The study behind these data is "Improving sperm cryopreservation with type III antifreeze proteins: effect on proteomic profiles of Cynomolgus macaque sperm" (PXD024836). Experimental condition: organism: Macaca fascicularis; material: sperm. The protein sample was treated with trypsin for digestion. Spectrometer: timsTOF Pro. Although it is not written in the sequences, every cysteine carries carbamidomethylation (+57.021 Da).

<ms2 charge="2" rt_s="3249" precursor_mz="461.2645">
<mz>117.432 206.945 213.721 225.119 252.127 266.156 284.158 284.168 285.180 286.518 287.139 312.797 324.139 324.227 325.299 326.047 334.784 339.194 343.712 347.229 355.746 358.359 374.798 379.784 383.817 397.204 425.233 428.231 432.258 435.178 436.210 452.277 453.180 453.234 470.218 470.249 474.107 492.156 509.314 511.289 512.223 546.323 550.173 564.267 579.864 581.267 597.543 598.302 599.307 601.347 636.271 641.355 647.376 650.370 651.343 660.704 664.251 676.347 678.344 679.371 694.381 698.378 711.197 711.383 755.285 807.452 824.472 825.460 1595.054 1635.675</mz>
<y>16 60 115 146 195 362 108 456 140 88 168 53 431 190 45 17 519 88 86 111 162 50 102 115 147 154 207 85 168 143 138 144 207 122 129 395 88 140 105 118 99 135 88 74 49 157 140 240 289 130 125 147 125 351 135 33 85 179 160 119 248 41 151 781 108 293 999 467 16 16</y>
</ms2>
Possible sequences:
1. PILQWHK (secure)
Modified residues: none; Molecular formula: C45H68N12O9; Calculated monoisotopic mass: 920.5232 Da; Mass error: -9.5 ppm; Matched intensity: 30%; Observed mass: 920.514 Da; Peptide ends: one end was not made by the enzyme; Order not fixed by the main ion series: H6-K7
Marked peaks:
* 284.17 = y2+
* 470.25 = y3+
* 598.30 = y4+
* 711.38 = y5+
* 824.47 = y6+
* 324.23 = b3+
* 452.28 = b4+
* 581.27 = y4-NH3+
* 807.45 = y6-NH3+